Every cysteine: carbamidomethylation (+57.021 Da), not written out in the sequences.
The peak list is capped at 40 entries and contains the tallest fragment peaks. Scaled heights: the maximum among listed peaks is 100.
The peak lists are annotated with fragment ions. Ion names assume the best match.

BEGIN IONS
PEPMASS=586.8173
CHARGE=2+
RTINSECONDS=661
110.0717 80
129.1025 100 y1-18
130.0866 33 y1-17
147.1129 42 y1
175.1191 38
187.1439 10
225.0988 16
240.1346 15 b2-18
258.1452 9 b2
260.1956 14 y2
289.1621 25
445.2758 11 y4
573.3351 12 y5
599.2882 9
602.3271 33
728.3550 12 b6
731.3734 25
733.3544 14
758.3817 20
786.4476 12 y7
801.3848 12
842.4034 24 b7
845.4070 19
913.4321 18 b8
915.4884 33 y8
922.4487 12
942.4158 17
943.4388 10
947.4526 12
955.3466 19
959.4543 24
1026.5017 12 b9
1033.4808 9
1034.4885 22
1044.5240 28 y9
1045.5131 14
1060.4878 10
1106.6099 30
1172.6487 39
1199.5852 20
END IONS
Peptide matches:
#1 KEENVQNALK - 99%
Calculated monoisotopic mass: 1171.6197 Da
Matched intensity: 41%
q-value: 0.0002
Protein match: Dehydrogenase/reductase SDR family member 4 (412304, A0A7M6UWL5)
Location: 60-69
Protein's organism: Apis mellifera
Order not fixed by the main ion series: N4-V5

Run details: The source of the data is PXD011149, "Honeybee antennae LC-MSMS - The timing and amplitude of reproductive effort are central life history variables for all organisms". This sample is of Apis mellifera origin. Digestion was done with trypsin. MS used: Q Exactive.